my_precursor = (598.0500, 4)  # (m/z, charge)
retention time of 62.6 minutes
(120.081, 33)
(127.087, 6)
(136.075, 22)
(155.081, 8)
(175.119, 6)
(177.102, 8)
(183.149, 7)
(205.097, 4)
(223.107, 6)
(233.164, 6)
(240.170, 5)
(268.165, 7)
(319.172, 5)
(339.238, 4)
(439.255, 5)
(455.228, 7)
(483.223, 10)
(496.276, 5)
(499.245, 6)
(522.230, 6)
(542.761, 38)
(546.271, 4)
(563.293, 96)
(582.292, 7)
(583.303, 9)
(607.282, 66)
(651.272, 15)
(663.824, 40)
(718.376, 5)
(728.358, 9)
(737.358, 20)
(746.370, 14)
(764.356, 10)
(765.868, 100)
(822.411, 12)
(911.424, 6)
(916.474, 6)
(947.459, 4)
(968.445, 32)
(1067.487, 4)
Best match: GPIVESYIGFIESYRDPFGSR
Assignment confidence: 99%
PTMs: none
Matched intensity: 83%
Cleavages seen: 14 of 20
Protein match: Dipeptidyl peptidase 3 (DPP3, Q9NY33)
Measured neutral mass: 2388.171 Da
Peak identities: 765.868 is y13(2+), 563.293 is y5, 607.282 is y10(2+), 663.824 is y11(2+), 542.761 is y9(2+), 120.081 is immonium F, 136.075 is immonium Y, 737.358 is y12(2+), 746.370 is b7, 822.411 is y14(2+), 583.303 is b6, 728.358 is b7-18, 155.081 is b2, 177.102 is GF-28 internal, 268.165 is b3, 522.230 is SYRD internal, 499.245 is y8(2+), 916.474 is b9, 175.119 is y1, 127.087 is a2, 319.172 is y3, 496.276 is b5, 718.376 is a7, 439.255 is PIVE internal, 240.170 is a3, 1067.487 is y9-17, 947.459 is y16(2+), 205.097 is GF internal, 546.271 is y5-17

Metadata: Organism(s): Homo sapiens. Proteins were proteolysed with trypsin. The technique used to fragment the peptides was HCD.